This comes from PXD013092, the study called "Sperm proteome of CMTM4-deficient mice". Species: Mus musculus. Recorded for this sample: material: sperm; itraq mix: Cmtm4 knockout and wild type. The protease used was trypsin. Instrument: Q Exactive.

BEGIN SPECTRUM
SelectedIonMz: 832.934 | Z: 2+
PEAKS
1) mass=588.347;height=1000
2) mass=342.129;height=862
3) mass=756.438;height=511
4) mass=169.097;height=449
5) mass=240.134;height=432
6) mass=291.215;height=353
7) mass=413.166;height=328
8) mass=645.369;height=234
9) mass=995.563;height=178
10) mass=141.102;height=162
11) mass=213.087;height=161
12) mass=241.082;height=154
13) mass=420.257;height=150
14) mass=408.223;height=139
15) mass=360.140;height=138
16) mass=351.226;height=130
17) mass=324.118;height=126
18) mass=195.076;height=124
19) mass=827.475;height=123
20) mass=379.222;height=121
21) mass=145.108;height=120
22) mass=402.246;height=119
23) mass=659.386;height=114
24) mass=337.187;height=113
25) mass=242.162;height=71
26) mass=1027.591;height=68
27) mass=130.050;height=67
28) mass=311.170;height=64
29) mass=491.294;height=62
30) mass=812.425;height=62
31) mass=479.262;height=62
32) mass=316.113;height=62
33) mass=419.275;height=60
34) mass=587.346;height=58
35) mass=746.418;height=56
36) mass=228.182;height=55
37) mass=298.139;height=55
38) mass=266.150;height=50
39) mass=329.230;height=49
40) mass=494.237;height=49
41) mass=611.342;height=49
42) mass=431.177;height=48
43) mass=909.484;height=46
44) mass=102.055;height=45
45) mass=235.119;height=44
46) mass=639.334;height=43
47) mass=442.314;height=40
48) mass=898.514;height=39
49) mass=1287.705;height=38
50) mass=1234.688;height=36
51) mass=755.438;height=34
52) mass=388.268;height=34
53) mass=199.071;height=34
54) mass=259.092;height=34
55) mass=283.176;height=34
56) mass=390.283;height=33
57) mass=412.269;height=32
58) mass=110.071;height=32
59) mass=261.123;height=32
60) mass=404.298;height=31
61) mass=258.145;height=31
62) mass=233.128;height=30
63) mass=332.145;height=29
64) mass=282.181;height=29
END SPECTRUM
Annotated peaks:
291.215,y1 +K[iTRAQ4plex]
420.257,y2 +E
491.294,y3 +A
588.347,y4 +P
659.386,y5 +A
756.438,y6 +P
827.475,y7 +A
898.514,y8 +A
995.563,y9 +P
1234.688,y12 +PAA
130.050,b1 +[Acetyl]-S
259.092,b2 +E
360.140,b3 +T
431.177,b4 +A
402.246,y2-H2O
241.082,b2-H2O
342.129,b3-H2O
413.166,b4-H2O
102.055,a1
332.145,a3
141.102,internal AP-CO
169.097,internal AP
240.134,internal APA
266.150,internal PAP
298.139,internal PAE
311.170,internal APAA
337.187,internal PAAP
408.223,internal PAAPA
479.262,internal PAAPAA
145.108,cleaved tag
Interpretation: [Acetyl]-SETAPAAPAAPAPAEK[iTRAQ4plex] (prob. 99%)
Modified residues: acetylation on the N-terminus and an iTRAQ 4-plex tag on K16
Molecular formula: C70[13C]3H117N18[15N]O25
Bonds covered: 13 of 15
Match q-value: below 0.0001
From protein: Histone H1.4 (H1-4, P43274)